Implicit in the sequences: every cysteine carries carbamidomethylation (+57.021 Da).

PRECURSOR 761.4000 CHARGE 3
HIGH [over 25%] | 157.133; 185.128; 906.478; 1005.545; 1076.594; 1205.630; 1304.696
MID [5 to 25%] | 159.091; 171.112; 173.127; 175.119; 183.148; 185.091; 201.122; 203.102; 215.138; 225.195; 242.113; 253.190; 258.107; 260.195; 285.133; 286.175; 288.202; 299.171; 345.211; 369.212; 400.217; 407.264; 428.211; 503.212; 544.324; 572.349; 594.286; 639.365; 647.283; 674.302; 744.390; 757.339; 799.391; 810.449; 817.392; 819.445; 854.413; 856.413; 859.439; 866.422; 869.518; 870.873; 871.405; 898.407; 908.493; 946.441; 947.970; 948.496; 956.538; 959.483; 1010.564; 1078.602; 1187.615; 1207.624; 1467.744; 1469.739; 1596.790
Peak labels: 157.133 -> a2, 171.112 -> int(GL), 185.091 -> int(TT-H2O), 185.128 -> b2, 203.102 -> int(TT), 215.138 -> int(IT), 258.107 -> int(QE), 260.195 -> y2, 285.133 -> int(HF), 286.175 -> b3, 299.171 -> int(GLQ), 369.212 -> b4-H2O, 400.217 -> int(TGLQ), 407.264 -> y3, 428.211 -> int(GLQE), 544.324 -> y4, 819.445 -> y6, 854.413 -> y14-NH3²⁺, 906.478 -> y7, 947.970 -> y16²⁺, 959.483 -> b9-H2O, 1005.545 -> y8, 1076.594 -> y9, 1205.630 -> y10, 1304.696 -> y11, 1467.744 -> y12, 1596.790 -> y13
First choice: AITTGLQEYVEAVSFQHFIK via the M+1 peak (confidence 90%)
Mods: none; Chemical formula: C106H161N25O31; Matched intensity: 59%; Protein: Translin-associated protein X (TSNAX, Q99598); Observed mass: 2281.178 Da (M+1 peak); Order taken from the database: A1-I2, G5-Q7, F15-Q16, I19-K20

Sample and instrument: Sampled organism(s): Homo sapiens. The peptides result from digestion with trypsin. Precursors were fragmented using HCD.